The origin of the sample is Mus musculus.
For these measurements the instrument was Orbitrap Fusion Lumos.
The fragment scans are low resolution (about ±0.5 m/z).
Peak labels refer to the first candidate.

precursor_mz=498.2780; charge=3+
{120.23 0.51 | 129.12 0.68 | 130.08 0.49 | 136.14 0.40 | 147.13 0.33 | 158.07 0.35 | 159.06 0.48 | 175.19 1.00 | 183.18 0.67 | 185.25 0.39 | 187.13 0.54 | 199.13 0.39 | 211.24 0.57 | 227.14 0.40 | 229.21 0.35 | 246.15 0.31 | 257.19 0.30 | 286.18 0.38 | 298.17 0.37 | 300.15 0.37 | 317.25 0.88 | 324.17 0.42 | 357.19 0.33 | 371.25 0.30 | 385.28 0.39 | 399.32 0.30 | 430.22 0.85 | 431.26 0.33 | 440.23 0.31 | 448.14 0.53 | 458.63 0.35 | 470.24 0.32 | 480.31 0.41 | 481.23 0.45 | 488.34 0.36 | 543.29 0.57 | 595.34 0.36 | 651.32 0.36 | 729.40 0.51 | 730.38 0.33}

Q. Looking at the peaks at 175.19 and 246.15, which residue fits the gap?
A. Observed 70.96, residue mass 71.04, matched to alanine (A).

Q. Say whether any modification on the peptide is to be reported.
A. Yes - oxidation on M4.

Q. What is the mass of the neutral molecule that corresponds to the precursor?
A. 1491.812 Da, where the mass equals 3 times (m/z − 1.00728).

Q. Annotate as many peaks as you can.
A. 120.23 [imm(F)] | 175.19 [y(1)] | 246.15 [y(2)] | 317.25 [y(3)] | 357.19 [b(3)] | 430.22 [y(4)] | 431.26 [y(4) iso1] | 543.29 [y(5)] | 651.32 [b(5)] | 729.40 [y(7)]

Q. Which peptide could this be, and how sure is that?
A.
#1 KVEM(ox)FLGELLAAR	almost certain, 99%

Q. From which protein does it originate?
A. Nesprin-1 (Syne1, Q6ZWR6), residues 2557 to 2569.

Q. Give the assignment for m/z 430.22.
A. The peak at m/z 430.22 comes from y(4), that is, the last 4 residues (LAAR), charge 1+.

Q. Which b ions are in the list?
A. b3 and b5.